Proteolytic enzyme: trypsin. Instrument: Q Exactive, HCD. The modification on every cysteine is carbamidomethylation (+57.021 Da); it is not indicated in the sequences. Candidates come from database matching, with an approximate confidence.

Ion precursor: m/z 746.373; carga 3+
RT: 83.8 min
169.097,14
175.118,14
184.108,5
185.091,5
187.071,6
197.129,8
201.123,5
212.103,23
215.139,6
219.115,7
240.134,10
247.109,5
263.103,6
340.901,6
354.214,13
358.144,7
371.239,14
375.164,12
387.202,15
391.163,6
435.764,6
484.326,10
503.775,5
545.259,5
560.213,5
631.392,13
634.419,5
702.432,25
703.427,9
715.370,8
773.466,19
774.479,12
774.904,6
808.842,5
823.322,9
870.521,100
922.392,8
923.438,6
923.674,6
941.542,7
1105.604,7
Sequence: ADFDQVM(+15.99)VPNYAPAAFIPVR
How sure: 0.99
Close rivals: -
PTMs: oxidation on M7
Chemical formula: C103H153N25O29S
Cleavages seen: 11 of 19
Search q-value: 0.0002
Precursor neutral mass: 2236.097 Da
Stretches of unproven order: A1-D2, F3-M7, P9-Y11, P18-V19
Peaks accounted for: 169.097: AP internal, 175.118: y1+, 184.108: PN-CO internal, 187.071: b2+, 197.129: VP internal, 212.103: PN internal, 219.115: VM(+15.99)-CO internal, 240.134: APA internal, 247.109: VM(+15.99) internal, 263.103: DF internal, 354.214: y3-NH3+, 371.239: y3+, 375.164: PNY internal, 387.202: PAAF internal, 391.163: FDQ internal, 435.764: y8++, 484.326: y4+, 631.392: y5+, 702.432: y6+, 773.466: y7+, 823.322: b7+, 870.521: y8+, 922.392: b8+, 941.542: y9+